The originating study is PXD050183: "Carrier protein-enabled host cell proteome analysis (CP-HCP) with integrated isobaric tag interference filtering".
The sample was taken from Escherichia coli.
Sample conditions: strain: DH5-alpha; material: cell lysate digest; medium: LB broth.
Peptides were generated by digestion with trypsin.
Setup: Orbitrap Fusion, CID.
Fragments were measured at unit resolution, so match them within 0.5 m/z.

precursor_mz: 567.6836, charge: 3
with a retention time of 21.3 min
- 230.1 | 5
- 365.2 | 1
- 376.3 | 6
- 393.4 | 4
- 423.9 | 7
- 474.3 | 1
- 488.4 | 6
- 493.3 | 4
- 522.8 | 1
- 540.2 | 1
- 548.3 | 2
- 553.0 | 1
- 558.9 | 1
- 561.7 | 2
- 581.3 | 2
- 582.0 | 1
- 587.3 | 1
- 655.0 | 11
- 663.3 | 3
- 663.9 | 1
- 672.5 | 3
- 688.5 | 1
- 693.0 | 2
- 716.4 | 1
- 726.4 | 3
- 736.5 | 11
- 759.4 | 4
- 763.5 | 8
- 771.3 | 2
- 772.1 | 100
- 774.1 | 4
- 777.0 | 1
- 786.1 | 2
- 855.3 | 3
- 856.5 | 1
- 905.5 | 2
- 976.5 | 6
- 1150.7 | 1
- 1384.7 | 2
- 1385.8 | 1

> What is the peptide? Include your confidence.
[TMT6plex]-YFGEELK[TMT6plex]K[TMT6plex] [confident, 99%]

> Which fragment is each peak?
mz,ion
376.3,y1
423.9,y3++
488.4,y4++
393.4,b1
726.4,b4
855.3,b5
663.3,b7++
561.7,p-H2O+++
856.5,b5 isotope

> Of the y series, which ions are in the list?
y1, y3 and y4.